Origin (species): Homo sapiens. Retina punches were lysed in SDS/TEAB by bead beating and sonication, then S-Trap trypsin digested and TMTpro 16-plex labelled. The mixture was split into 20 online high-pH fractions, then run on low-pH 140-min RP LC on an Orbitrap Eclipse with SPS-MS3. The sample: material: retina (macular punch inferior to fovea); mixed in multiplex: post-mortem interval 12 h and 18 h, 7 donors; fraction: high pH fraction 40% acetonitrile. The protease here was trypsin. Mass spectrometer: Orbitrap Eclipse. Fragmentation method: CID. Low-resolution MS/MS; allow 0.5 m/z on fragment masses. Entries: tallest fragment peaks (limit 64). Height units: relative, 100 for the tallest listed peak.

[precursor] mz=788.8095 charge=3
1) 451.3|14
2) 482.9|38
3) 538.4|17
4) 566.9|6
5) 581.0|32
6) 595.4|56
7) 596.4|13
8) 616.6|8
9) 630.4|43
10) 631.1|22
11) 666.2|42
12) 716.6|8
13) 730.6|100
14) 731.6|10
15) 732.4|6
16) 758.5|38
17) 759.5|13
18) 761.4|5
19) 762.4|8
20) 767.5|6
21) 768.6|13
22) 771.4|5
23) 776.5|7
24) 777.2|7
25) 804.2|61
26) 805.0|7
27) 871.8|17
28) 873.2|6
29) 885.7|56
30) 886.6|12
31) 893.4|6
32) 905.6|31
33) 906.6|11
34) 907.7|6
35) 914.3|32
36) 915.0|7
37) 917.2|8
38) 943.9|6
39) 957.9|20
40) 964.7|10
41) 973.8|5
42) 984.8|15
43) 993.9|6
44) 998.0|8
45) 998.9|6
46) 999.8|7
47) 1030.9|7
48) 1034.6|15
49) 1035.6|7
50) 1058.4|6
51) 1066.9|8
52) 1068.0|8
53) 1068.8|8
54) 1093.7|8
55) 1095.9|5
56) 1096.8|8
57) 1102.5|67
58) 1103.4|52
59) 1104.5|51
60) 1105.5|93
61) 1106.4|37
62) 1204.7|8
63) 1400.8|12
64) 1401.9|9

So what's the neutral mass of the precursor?
2363.407 Da [(m/z − 1.00728) × 3].

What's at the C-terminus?
Lysine, K.

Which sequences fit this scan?
[TMTpro]-NLK[TMTpro]PVVAEFYGSK[TMTpro] 99%

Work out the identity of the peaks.
451.3	y1
482.9	b3(2+)
538.4	y2
581.0	b5(2+)
595.4	y3
596.4	y3 isotope
630.4	b6(2+)
666.2	b7(2+)
730.6	b8(2+)
758.5	y4
759.5	y4 isotope
804.2	b9(2+)
885.7	b10(2+)
905.6	y5
906.6	y5 isotope
914.3	b11(2+)
917.2	y11(2+)
957.9	b12(2+)
964.7	b3
973.8	y12(2+)
1034.6	y6
1035.6	y6 isotope
1204.7	y8
1400.8	y10
1401.9	y10 isotope

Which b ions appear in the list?
b3, b5, b6, b7, b8, b9, b10, b11 and b12.

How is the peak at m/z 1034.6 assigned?
The peak at m/z 1034.6 is assigned to y6, which represents the last 6 residues (EFYGSK), charge 1+.

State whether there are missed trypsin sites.
None present.

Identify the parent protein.
Serotransferrin (TF, P02787), residues 95 to 107.